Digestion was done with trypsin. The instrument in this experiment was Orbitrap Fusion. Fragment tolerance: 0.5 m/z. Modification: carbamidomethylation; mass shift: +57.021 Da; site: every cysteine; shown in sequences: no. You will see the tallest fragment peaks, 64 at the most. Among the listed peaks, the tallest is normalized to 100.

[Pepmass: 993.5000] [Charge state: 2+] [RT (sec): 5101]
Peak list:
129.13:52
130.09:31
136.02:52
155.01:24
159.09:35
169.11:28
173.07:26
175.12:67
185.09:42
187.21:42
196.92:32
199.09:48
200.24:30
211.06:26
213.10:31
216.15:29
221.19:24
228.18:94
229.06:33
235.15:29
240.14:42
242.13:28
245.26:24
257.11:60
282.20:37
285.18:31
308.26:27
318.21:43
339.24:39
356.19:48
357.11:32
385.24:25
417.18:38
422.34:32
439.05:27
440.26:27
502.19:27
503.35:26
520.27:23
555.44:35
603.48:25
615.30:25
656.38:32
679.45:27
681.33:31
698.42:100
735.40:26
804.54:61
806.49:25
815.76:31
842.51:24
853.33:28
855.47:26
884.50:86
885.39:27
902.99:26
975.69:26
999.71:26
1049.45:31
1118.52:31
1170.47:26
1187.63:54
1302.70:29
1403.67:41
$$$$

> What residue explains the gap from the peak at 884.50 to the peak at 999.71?
That is a gap of 115.21, so it matches aspartate (D) (residue mass 115.03).

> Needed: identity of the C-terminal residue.
Arginine, written R.

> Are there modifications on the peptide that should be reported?
No reportable modification.

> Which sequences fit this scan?
VQQQVTDSTDWPALLER
Confidence: secure

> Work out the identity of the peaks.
{"159.09": "immonium W", "175.12": "y1", "211.06": "b2-17", "228.18": "b2", "339.24": "b3-17", "356.19": "b3", "417.18": "y3", "656.38": "a6", "698.42": "y6", "884.50": "y7", "885.39": "y7 13C", "999.71": "y8", "1187.63": "y10", "1302.70": "y11", "1403.67": "y12"}

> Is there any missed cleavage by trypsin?
None present.